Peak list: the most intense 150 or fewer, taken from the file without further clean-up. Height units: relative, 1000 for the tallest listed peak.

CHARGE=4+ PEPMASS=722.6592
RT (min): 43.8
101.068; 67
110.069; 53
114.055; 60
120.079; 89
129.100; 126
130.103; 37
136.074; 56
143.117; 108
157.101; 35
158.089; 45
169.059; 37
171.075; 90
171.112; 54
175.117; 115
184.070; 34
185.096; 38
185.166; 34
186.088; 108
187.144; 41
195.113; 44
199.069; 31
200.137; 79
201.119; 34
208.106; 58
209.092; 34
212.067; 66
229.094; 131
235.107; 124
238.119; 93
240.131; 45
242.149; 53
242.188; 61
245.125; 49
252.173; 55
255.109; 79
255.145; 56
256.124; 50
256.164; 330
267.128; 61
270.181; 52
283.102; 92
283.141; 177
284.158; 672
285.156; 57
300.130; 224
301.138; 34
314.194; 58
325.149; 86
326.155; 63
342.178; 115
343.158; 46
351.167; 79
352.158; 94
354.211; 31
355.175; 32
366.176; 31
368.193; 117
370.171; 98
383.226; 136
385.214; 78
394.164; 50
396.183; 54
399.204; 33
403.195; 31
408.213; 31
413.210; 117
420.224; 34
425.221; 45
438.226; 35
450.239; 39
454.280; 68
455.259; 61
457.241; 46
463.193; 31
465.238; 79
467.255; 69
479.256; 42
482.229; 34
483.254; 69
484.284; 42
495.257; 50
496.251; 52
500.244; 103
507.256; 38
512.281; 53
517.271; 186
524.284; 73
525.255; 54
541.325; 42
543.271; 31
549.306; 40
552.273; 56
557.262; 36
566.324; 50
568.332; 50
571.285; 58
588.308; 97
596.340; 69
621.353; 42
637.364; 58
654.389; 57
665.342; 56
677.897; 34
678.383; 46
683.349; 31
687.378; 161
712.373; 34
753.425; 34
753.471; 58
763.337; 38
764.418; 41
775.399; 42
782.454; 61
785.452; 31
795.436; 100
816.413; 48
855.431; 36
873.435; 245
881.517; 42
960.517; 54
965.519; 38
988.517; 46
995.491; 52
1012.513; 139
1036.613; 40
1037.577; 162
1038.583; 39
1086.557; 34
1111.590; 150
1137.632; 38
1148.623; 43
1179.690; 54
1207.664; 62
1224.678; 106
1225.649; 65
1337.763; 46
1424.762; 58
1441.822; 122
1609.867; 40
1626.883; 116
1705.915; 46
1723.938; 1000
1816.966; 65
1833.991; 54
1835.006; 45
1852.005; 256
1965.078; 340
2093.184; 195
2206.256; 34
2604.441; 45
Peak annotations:
175.117  y1
420.224  y4
517.271  y5
588.308  y6
687.378  y7
816.413  y8
873.435  y9
621.353  y12++
677.897  y13++
1441.822  y14
1626.883  y16
1723.938  y17
1852.005  y18
1965.078  y19
2093.184  y20
2206.256  y21
2604.441  y25
114.055  b1
171.075  b2
284.158  b3
383.226  b4
795.436  b8
1036.613  b10
158.089  y1-NH3
245.125  y2-NH3
403.195  y4-NH3
500.244  y5-NH3
571.285  y6-NH3
855.431  y9-H2O
1012.513  y10-NH3
1111.590  y11-NH3
1224.678  y12-NH3
1337.763  y13-NH3
1424.762  y14-NH3
1609.867  y16-NH3
1705.915  y17-H2O
1833.991  y18-H2O
256.164  a3
143.117  internal GL-CO
171.112  internal GL
186.088  internal AN
229.094  internal NN
242.149  internal LQ
242.188  internal LK
270.181  internal GLV
283.141  internal QPG
285.156  internal VAN
300.130  internal ANN
342.178  internal NNL
343.158  internal PSAS
370.171  internal PGQS
413.210  internal ANNL
483.254  internal PGQSL
596.340  internal PGQSLL
1835.006  y18-H2O M+1
Best match: (+42.01)-AGLVANNLKLQPGQSLLVRGEVAPSASR
Match probability: 0.99
Molecular formula: C125H215N39O39 | Intensity explained: 58% | Protein: Galectin (LGALS1, G1TPZ1) | Taxon: Oryctolagus cuniculus | Observed mass: 2886.608 Da | Order not shown by the fragments: A5-N7, G13-Q14, L17-R19, S25-S27

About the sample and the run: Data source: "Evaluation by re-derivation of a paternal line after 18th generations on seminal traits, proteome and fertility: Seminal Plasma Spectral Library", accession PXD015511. The sample was prepared from Oryctolagus cuniculus. The study asks whether 18 generations of selection for daily weight gain in a paternal rabbit line changed semen traits, the seminal plasma and sperm proteome, and fertility, by comparing two groups re-derived from vitrified embryos. These runs form a spectral library: a pool of seminal plasma from both groups, split into gel slices and run in data-dependent mode to support later SWATH quantification. The sample: strain: paternal line R; material: seminal plasma; extract: 1D SDS-PAGE gel slices, in-gel trypsin digest. Digestion of the proteins employed trypsin. Instrument used: TripleTOF 5600.